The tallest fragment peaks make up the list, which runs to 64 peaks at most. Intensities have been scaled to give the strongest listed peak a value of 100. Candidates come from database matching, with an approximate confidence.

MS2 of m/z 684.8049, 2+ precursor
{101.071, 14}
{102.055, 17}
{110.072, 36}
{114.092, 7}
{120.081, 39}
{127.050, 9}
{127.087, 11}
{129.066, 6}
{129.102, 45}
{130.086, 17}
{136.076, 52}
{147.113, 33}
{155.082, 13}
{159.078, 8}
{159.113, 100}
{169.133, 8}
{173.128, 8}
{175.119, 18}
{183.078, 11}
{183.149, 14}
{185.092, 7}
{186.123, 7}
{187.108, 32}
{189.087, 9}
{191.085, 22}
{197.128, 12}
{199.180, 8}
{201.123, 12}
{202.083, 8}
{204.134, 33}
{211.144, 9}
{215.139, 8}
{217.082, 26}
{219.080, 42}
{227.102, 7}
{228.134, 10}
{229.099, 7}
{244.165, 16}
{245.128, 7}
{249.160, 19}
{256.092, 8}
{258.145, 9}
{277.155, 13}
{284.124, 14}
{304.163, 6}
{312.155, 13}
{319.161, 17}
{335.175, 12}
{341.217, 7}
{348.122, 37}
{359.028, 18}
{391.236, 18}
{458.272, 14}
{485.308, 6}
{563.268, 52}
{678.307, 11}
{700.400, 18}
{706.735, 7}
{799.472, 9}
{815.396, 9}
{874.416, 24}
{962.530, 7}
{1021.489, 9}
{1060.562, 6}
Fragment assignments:
mz,ion
102.06,Imm-E
120.08,Imm-F
129.10,y1-H2O
130.09,y1-NH3
147.11,y1
155.08,b2-CH4SO
186.12,y2-H2O
187.11,y2-NH3
191.09,a2
204.13,y2
219.08,b2
284.12,b3-CH4SO
312.16,internal PVD
335.18,y3
348.12,b3
563.27,y5
874.42,y8
1021.49,y9
What it could be:
1. M[+15.9949]AEFPVDPMMGK (confident)
Modifications: oxidation on M1; Theoretical neutral mass: 1367.5924 Da; Error: +2.1 ppm; Bond coverage: 7 of 11; Protein: RNA helicase (l(2)37Cb, Q9VIZ3); Protein positions: 668-679; Precursor neutral mass: 1367.595 Da; Residues whose order the peaks leave open: M1-A2, P5-D7, P8-M9

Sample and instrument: The sample was prepared from Drosophila melanogaster. Digested with trypsin. Run on Q Exactive, fragmented with HCD.